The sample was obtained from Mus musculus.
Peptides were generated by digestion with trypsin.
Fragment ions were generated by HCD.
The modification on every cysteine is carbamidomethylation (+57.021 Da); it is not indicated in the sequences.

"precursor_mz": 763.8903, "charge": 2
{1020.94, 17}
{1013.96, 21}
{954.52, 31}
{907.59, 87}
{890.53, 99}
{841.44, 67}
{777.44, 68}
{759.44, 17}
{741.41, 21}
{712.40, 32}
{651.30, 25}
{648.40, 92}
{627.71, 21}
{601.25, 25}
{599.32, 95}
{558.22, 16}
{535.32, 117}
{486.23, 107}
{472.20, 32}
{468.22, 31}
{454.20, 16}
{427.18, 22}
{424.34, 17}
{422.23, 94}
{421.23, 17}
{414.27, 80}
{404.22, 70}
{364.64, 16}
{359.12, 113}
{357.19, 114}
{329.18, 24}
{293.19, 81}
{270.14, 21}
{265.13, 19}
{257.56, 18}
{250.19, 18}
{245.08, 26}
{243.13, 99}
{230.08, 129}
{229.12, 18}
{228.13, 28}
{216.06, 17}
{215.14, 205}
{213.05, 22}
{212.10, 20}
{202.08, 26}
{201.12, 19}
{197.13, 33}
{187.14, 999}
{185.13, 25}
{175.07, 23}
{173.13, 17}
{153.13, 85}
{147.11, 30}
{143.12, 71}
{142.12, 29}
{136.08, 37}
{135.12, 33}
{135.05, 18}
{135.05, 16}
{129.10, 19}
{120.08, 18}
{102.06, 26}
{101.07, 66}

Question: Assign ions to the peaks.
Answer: 102.06 (immonium E) | 135.12 (y1-H2O) | 153.13 (y1) | 187.14 (a2) | 197.13 (b2-H2O) | 202.08 (ND-CO internal) | 215.14 (b2) | 228.13 (LN internal) | 230.08 (ND internal) | 243.13 (EL internal) | 245.08 (DE internal) | 293.19 (y3-CH4SO) | 329.18 (b3) | 357.19 (y3) | 359.12 (NDE internal) | 421.23 (y7^2+) | 422.23 (y4-CH4SO) | 427.18 (b4-NH3) | 468.22 (y4-H2O) | 472.20 (LNDE internal) | 486.23 (y4) | 535.32 (y5-CH4SO) | 599.32 (y5) | 648.40 (y6-CH4SO) | 712.40 (y6) | 777.44 (y7-CH4SO) | 841.44 (y7) | 890.53 (y8-CH4SO) | 954.52 (y8)

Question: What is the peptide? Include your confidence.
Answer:
- TLNDELEIIEGM[Oxidation]K[Label:13C(6)] | 0.99

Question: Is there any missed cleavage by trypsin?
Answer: No missed sites.